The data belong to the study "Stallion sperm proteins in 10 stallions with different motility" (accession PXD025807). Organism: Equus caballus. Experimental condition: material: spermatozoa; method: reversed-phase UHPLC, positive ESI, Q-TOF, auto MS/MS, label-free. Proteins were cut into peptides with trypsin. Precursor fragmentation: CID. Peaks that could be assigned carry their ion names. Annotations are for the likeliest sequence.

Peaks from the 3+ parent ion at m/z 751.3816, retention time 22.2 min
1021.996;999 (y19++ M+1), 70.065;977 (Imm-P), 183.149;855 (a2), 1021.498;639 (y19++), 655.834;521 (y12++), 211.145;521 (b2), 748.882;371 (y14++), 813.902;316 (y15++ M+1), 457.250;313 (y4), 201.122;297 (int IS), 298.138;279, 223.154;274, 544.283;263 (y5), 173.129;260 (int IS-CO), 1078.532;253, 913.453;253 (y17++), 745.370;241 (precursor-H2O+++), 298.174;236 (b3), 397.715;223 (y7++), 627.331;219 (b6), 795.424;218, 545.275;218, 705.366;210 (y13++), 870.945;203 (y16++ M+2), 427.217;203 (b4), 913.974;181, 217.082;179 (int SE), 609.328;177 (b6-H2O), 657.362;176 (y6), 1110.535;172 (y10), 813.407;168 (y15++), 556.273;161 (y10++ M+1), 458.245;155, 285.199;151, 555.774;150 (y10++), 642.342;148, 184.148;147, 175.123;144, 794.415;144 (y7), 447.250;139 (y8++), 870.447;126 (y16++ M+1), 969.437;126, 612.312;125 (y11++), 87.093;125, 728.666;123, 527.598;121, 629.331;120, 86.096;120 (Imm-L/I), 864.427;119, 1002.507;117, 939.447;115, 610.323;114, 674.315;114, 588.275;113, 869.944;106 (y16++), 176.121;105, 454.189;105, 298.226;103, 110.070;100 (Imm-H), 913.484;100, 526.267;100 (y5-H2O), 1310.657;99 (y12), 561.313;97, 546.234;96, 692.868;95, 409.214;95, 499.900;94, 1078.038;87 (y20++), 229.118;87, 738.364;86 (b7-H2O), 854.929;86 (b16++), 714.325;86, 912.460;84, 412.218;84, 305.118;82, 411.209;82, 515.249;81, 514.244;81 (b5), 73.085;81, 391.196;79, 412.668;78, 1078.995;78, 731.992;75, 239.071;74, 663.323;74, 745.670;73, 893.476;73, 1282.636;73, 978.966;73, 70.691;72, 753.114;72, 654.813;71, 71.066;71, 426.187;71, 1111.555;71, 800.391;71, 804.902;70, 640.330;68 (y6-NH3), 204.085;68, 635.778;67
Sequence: PISESLESVSLGC(cam)VHISPANR
Reliability: 99%
PTMs: carbamidomethylation on C13; Precursor mass error: -1.6 ppm; Bonds covered: 16 of 20; Protein match: Sperm acrosome associated 1 (SPACA1, A0A9L0SUM9)